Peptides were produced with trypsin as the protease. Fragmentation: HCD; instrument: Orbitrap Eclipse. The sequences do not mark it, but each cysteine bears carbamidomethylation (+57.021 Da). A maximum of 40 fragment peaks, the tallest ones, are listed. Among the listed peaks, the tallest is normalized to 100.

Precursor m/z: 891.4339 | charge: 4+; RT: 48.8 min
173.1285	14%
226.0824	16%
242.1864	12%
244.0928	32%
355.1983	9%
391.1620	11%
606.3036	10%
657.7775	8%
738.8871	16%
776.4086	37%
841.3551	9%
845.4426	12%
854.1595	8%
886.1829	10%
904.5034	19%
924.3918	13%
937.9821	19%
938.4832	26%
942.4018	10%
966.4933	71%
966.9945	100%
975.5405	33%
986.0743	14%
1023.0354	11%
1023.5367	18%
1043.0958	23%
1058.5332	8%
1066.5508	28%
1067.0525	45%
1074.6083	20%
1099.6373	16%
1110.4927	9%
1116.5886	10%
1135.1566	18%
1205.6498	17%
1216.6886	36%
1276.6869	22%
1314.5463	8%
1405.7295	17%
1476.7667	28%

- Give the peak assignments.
  606.3036 y5; 776.4086 y7; 904.5034 y8; 975.5405 y9; 1074.6083 y10; 1205.6498 y11; 1276.6869 y12; 1405.7295 y13; 1476.7667 y14; 738.8871 y14^2+; 845.4426 y16^2+; 937.9821 y18^2+; 966.4933 y19^2+; 1023.0354 y20^2+; 1066.5508 y21^2+; 244.0928 b2; 391.1620 b3; 226.0824 b2-H2O; 1314.5463 b10-H2O; 657.7775 b10-H2O^2+; 355.1983 int. PEK; 841.3551 int. PEKYCY; 938.4832 y18^2+ iso1; 966.9945 y19^2+ iso1; 1023.5367 y20^2+ iso1; 1067.0525 y21^2+ iso1

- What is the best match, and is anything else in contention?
  ENFPEKYCYTVSIGGQNVAEAMVAKGLATCVR (prob. 0.99)

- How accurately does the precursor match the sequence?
  The calculated m/z equals 891.4336; accordingly, the error equals +0.3 ppm.

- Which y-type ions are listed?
  y5, y7, y8, y9, y10, y11, y12, y13, y14, y16, y18, y19, y20 and y21.

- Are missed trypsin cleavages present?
  It contains 2, located after K6 and K25.

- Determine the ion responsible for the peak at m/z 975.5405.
  Ion y9 is the peak at m/z 975.5405: the last 9 residues (AKGLATCVR), charge 1+.